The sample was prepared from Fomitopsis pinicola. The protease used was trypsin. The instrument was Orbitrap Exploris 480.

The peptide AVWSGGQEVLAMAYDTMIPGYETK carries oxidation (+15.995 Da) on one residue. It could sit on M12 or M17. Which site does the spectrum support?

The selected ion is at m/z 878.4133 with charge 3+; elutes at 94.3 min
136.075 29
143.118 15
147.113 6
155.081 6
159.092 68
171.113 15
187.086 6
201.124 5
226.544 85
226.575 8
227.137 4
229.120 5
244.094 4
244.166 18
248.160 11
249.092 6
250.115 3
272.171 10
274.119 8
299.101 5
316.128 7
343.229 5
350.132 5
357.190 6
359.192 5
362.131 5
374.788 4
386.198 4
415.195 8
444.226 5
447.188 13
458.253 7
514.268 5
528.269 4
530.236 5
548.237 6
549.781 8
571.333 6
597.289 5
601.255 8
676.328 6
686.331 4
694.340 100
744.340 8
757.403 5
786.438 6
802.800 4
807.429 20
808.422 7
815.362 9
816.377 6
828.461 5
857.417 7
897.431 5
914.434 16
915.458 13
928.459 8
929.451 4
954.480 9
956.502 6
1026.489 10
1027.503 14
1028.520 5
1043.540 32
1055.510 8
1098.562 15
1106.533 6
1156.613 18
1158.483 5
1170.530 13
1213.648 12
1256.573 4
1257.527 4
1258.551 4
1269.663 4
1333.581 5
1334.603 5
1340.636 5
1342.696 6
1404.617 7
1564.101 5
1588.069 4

Result: site M17, AVWSGGQEVLAMAYDTM[Oxidation]IPGYETK. On the basis of y9 at 1055.510, y10 at 1170.530 and y12 at 1404.617, the site that fits is M17, not M12.

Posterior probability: 99%
Assigned peaks:
mz,ion
147.11,y1
248.16,y2
597.29,y5
694.34,y6
807.43,y7
1055.51,y9
1170.53,y10
1333.58,y11
1404.62,y12
171.11,b2
357.19,b3
444.23,b4
686.33,b7
815.36,b8
914.43,b9
1027.50,b10
1098.56,b11
359.19,y3-H2O
676.33,y6-H2O
1106.53,y10-CH4SO
1340.64,y12-CH4SO
143.12,a2
155.08,PG internal
201.12,EV-CO internal
229.12,EV internal
249.09,TM[Oxidation] internal
274.12,WS internal
350.13,AYD internal
447.19,PGYE internal
548.24,PGYET internal
136.08,imm(Y)
159.09,imm(W)